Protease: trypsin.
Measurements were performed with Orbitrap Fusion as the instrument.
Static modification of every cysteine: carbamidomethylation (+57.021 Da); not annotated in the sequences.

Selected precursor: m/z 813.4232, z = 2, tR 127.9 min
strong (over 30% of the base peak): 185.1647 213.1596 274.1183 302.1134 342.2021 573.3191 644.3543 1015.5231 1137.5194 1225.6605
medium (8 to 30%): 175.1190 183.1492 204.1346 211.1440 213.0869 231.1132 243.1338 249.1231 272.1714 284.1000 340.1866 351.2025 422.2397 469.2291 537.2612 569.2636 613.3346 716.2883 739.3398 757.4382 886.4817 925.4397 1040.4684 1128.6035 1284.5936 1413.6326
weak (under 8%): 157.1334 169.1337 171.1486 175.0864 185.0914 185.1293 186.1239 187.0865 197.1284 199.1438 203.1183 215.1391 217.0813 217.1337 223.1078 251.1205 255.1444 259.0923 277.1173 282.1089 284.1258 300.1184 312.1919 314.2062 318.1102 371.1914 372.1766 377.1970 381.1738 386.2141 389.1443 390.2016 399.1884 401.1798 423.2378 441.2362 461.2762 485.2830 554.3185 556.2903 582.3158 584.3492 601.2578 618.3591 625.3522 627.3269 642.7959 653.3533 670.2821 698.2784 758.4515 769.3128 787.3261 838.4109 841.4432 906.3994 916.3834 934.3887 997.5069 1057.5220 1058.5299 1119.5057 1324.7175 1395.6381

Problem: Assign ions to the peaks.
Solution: 175.1190 y1 +R | 377.1970 y3 +MA | 573.3191 y5 +PV | 644.3543 y6 +A | 757.4382 y7 +I | 886.4817 y8 +E | 1015.5231 y9 +E | 1128.6035 y10 +L | 1225.6605 y11 +P | 613.3346 y11²⁺ | 1324.7175 y12 +V | 302.1134 b2 +DW | 401.1798 b3 +V | 556.2903 y5-NH3 | 627.3269 y6-NH3 | 997.5069 y9-H2O | 284.1000 b2-H2O | 274.1183 a2 | 340.1866 int(PLE) | 372.1766 int(LEE) | 469.2291 int(PLEE) | 582.3158 int(PLEEI) | 653.3533 int(PLEEIA)

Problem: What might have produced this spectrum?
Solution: DWVPLEEIAPVMAR 99%